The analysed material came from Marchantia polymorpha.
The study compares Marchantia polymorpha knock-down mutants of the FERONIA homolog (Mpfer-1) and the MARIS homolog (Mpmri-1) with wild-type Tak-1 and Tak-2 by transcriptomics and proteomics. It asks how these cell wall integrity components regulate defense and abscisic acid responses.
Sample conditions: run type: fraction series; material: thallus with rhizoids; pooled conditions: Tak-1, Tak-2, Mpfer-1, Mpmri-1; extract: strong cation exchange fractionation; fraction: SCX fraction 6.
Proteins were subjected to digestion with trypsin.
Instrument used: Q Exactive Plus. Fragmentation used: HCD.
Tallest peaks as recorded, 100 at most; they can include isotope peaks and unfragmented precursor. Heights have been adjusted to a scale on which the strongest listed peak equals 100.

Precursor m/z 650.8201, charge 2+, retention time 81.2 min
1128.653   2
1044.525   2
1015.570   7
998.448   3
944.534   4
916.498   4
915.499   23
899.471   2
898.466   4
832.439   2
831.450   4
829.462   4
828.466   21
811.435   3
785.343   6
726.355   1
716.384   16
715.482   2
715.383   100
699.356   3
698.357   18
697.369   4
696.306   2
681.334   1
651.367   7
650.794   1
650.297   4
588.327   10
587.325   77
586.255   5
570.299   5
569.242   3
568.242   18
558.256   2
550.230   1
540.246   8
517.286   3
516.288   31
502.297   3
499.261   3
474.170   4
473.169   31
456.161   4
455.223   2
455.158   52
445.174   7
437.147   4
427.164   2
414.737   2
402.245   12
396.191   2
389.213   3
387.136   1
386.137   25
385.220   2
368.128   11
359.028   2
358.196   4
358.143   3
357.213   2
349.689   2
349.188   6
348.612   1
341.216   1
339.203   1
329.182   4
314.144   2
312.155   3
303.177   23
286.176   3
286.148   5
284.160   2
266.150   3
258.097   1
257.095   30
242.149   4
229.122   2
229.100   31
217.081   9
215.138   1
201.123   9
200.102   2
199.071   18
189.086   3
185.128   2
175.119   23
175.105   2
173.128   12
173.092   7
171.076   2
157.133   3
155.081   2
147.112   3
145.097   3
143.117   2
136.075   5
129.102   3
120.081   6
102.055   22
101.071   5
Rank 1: C[+39.9949]LESLQANVQR (moderate)
Precursor neutral mass: 1299.626 Da
Peak assignments: 101.071 [Imm-Q], 102.055 [Imm-E], 173.128 [internal SL-CO], 175.119 [y1], 189.086 [internal ES-CO], 199.071 [internal ES-H2O], 200.102 [internal QA], 201.123 [internal SL], 217.081 [internal ES], 229.100 [a2], 242.149 [internal LQ], 257.095 [b2], 258.097 [b2 13C], 286.148 [y2-NH3], 303.177 [y2], 314.144 [internal QAN], 329.182 [internal SLQ], 358.143 [a3], 358.196 [y6 2+], 368.128 [b3-H2O], 385.220 [y3-NH3], 386.137 [b3], 402.245 [y3], 414.737 [y7 2+], 445.174 [a4], 455.158 [b4-H2O], 456.161 [b4-H2O 13C], 473.169 [b4], 474.170 [b4 13C], 499.261 [y4-NH3], 516.288 [y4], 558.256 [a5], 568.242 [b5-H2O], 569.242 [b5-H2O 13C], 570.299 [y5-NH3], 586.255 [b5], 587.325 [y5], 588.327 [y5 13C], 696.306 [b6-H2O], 698.357 [y6-NH3], 699.356 [y6-NH3 13C], 715.383 [y6], 716.384 [y6 13C], 785.343 [b7], 811.435 [y7-NH3], 828.466 [y7], 829.462 [y7 13C], 898.466 [y8-NH3], 899.471 [y8-NH3 13C], 915.499 [y8], 916.498 [y8 13C]